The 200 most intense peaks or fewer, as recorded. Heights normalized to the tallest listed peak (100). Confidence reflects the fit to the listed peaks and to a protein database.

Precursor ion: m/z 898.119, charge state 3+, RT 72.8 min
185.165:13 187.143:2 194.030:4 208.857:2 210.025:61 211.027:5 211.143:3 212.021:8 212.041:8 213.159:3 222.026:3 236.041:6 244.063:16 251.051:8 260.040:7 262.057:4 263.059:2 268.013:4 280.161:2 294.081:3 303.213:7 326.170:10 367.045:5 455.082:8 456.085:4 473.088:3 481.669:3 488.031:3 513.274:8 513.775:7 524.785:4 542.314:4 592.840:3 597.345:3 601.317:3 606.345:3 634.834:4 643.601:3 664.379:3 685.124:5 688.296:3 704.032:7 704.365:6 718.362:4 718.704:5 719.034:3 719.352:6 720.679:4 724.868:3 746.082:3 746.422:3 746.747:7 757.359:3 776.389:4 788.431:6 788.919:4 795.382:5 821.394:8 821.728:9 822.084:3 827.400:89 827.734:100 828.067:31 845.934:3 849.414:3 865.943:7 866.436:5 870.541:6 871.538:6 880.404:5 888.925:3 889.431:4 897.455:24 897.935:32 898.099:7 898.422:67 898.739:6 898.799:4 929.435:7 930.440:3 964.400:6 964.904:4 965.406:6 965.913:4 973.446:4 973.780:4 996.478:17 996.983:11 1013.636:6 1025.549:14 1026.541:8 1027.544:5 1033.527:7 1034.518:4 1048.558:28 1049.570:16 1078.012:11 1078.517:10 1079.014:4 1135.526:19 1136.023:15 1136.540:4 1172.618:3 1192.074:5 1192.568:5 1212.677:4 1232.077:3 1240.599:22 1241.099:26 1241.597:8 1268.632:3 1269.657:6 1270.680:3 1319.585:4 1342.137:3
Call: LVPLDYGEDDKNATKGTVNTEEKR
Reliability: probable, 90%
Alternatives: n/a
Chemical formula: C114H186N32O43
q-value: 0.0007
Measured neutral mass: 2691.335 Da
Order not fixed by the main ion series: L1-V2, G7-D9, K11-K15, G16-V18, N19-E22, K23-R24
Fragment ions: 303.213 = y2, 776.389 = y6, 1033.527 = y9, 788.431 = y14 2+, 845.934 = y15 2+, 996.478 = y18 2+, 1078.012 = y19 2+, 1135.526 = y20 2+, 1192.074 = y21 2+, 1240.599 = y22 2+, 827.400 = y22 3+, 213.159 = b2, 1232.077 = y22-NH3 2+, 757.359 = b14-H2O 2+, 821.394 = b15-H2O 2+, 185.165 = a2, 326.170 = int PLD, 827.734 = y22 3+ iso1, 828.067 = y22 3+ iso2, 996.983 = y18 2+ iso1, 1078.517 = y19 2+ iso1, 1079.014 = y19 2+ iso2, 1136.023 = y20 2+ iso1, 1192.568 = y21 2+ iso1, 1241.099 = y22 2+ iso1, 1241.597 = y22 2+ iso2

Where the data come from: The study covers Homo sapiens and Mus musculus. The enzyme used for digestion was trypsin. For these measurements the instrument was Q Exactive.